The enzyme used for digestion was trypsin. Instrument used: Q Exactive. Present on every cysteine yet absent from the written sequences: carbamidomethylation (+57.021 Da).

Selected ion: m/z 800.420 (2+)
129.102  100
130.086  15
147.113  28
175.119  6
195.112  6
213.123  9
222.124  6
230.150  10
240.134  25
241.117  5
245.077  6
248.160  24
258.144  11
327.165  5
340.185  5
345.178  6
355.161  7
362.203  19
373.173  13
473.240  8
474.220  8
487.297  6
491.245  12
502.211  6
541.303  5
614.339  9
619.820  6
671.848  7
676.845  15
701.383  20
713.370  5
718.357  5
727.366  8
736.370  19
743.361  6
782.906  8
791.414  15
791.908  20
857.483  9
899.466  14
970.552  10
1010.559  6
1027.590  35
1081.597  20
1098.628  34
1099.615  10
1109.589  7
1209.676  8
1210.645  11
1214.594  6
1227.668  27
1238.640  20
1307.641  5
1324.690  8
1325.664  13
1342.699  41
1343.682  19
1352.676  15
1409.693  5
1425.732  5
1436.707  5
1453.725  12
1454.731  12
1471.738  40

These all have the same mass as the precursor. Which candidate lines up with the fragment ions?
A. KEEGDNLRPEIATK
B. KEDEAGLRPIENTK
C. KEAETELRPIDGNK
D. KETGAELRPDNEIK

Option B: KEDEAGLRPIENTK. Matched b and y ions stand at 11 for A, 26 for B, 8 for C and 8 for D.

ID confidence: almost certain
Peak annotations: y1 = 147.113, y2 = 248.160, y3 = 362.203, y4 = 491.245, y6 = 701.383, y7 = 857.483, y9 = 1027.590, y10 = 1098.628, y11 = 1227.668, y11(2+) = 614.339, y12 = 1342.699, y12(2+) = 671.848, y13 = 1471.738, y13(2+) = 736.370, b2 = 258.144, b3 = 373.173, b4 = 502.211, b7 = 743.361, b8 = 899.466, b10 = 1109.589, b11 = 1238.640, b11(2+) = 619.820, b12 = 1352.676, b12(2+) = 676.845, b13 = 1453.725, b13(2+) = 727.366, y1-H2O = 129.102, y1-NH3 = 130.086, y4-H2O = 473.240, y4-NH3 = 474.220, y9-NH3 = 1010.559, y10-NH3 = 1081.597, y10-NH3(2+) = 541.303, y11-NH3 = 1210.645, y12-H2O = 1324.690, y12-NH3 = 1325.664, b2-H2O = 240.134, b2-NH3 = 241.117, b3-H2O = 355.161, b13-NH3 = 1436.707, b13-H2O(2+) = 718.357, a2 = 230.150, a3 = 345.178, a13 = 1425.732, p-H2O(2+) = 791.414, p-NH3(2+) = 791.908, int(ED) = 245.077, int(PIE) = 340.185, b13 13C = 1454.731